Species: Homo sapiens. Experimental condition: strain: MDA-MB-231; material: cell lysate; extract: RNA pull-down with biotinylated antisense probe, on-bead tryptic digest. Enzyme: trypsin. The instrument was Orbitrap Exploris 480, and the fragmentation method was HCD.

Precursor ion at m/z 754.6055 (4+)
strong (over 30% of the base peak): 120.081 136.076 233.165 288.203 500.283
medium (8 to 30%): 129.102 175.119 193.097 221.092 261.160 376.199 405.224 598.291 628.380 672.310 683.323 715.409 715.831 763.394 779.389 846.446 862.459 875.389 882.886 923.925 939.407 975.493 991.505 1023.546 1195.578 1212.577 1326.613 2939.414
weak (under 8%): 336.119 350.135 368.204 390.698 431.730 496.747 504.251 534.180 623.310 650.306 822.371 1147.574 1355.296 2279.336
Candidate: FLPGHLGM[+15.9949]GLVEGYDSMGYEMSKPDLR
Estimated probability: 50%
Alternative assignments: FLPGHLGMGLVEGYDSM[+15.9949]GYEMSKPDLR 40%
From protein: DNA topoisomerase 3-alpha (TOP3A, Q13472) | Residues: 559-585 | Organism: Homo sapiens
Explained peaks (top candidate): {"imm F": 120.08, "imm Y": 136.08, "y1": 175.12, "GY-CO internal": 193.10, "GY internal": 221.09, "a2": 233.17, "b2": 261.16, "y2": 288.20, "GYD internal": 336.12, "EGY internal": 350.14, "LPGH internal": 405.22, "y4": 500.28, "y10^2": 598.29, "y5": 628.38, "y6": 715.41, "y7": 846.45, "b9-CH4SO": 862.46, "y16^2": 939.41, "y8": 975.49, "y10": 1195.58, "y11": 1326.61}